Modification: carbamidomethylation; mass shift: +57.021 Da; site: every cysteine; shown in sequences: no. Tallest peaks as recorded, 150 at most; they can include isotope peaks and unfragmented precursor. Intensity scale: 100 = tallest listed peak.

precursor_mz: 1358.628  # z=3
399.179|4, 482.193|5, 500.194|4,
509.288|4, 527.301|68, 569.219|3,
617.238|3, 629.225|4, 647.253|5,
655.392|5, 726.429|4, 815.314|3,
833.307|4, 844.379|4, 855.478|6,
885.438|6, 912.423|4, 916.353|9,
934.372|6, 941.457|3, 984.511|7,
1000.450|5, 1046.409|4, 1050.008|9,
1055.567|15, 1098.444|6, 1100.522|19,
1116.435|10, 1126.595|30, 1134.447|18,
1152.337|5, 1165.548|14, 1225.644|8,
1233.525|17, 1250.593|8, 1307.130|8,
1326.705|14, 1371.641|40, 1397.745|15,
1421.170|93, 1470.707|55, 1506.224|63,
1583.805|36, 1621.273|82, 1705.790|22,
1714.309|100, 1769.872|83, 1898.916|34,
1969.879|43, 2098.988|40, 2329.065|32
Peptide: AEESTEGETEAVVENAVETEAEGEGEATVAAEEAKPPWK (99%)
Theoretical neutral mass: 4072.8397 Da | Cleavages seen: 24 of 38 | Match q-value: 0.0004
Assigned peaks: 500.194 b5-H2O | 509.288 y4-H2O | 527.301 y4 | 647.253 b6 | 655.392 y5 | 726.429 y6 | 815.314 b8-H2O | 833.307 b8 | 855.478 y7 | 885.438 y17 2+ | 916.353 b9-H2O | 934.372 b9 | 941.457 y18-NH3 2+ | 984.511 y8 | 1050.008 y20 2+ | 1055.567 y9 | 1100.522 y21 2+ | 1116.435 b11-H2O | 1126.595 y10 | 1134.447 b11 | 1225.644 y11 | 1233.525 b12 | 1307.130 y25 2+ | 1326.705 y12 | 1371.641 y26 2+ | 1397.745 y13 | 1421.170 y27 2+ | 1470.707 y28 2+ | 1506.224 y29 2+ | 1583.805 y15 | 1621.273 y31 2+ | 1705.790 y33-NH3 2+ | 1714.309 y33 2+ | 1769.872 y17 | 1898.916 y18 | 2098.988 y20 | 2329.065 y22

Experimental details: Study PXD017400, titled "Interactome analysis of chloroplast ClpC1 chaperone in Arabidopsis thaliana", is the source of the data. The sample is from Arabidopsis thaliana. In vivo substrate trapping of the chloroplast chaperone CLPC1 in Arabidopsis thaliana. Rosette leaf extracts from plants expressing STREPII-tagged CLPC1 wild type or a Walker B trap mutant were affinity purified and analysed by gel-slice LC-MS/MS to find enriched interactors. Sample details: material: rosette leaf, StrepTactin affinity eluate. The digest was prepared with trypsin. Data were collected on Q Exactive.